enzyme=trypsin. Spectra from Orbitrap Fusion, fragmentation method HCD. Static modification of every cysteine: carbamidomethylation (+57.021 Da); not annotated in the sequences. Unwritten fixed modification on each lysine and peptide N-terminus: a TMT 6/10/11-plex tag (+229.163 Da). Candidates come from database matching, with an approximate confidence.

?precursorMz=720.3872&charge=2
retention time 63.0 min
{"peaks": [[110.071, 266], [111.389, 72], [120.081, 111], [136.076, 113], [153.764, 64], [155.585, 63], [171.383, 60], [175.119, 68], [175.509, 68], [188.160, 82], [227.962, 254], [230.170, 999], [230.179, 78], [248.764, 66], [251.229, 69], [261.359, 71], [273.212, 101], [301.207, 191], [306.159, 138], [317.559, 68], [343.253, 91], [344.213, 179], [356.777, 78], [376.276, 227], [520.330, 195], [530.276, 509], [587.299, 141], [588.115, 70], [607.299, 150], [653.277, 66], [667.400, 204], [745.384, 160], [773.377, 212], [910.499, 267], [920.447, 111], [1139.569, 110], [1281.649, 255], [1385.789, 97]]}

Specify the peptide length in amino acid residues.
Length: 9 residues.

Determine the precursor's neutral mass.
1438.760 Da, where the mass equals 2 times (m/z − 1.00728).

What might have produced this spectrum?
- ANDGWFGSK | high, 99%

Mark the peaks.
- y1, 376.28
- y3, 520.33
- y4, 667.40
- y6, 910.50
- y8, 1139.57
- b1, 301.21
- b3, 530.28
- b4, 587.30
- b5, 773.38
- b6, 920.45
- a1, 273.21
- a5, 745.38
- F immonium, 120.08
- intact tag, 230.17